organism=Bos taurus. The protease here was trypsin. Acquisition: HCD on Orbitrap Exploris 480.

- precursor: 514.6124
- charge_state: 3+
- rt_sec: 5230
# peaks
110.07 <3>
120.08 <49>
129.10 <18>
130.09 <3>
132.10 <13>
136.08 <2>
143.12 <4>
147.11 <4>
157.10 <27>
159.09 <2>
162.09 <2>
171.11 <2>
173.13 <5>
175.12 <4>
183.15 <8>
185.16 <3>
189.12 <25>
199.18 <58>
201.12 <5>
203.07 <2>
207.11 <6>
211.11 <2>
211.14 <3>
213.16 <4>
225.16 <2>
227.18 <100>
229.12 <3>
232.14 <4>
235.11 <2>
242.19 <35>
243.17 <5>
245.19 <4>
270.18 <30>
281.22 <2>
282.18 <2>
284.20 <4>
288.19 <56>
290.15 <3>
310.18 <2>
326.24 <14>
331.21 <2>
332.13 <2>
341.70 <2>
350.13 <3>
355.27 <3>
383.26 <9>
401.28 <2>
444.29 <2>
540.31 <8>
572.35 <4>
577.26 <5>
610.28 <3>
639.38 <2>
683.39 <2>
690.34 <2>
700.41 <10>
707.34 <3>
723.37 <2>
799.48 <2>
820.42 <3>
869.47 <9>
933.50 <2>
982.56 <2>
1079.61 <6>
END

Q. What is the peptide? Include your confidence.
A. FSDLPITEHELIK
Match probability: 0.99

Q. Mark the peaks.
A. 110.07: imm. H; 120.08: imm. F; 129.10: y_1-H2O; 130.09: y_1-NH3; 147.11: y_1; 207.11: a_2; 235.11: b_2; 242.19: y_2-H2O; 243.17: y_2-NH3; 332.13: b_3-H2O; 350.13: b_3; 355.27: y_3-H2O; 540.31: y_9²⁺; 639.38: y_5; 869.47: y_7; 982.56: y_8; 1079.61: y_9

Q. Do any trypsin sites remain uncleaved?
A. Missed sites: 0.

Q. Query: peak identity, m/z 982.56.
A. The ion observed at m/z 982.56 is y_8. It represents the last 8 residues (ITEHELIK), charge 1+.

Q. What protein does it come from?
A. Phosphodiesterase (PDE6C, E1BKB8), residues 506 to 518.

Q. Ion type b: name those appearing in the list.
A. b2 and b3.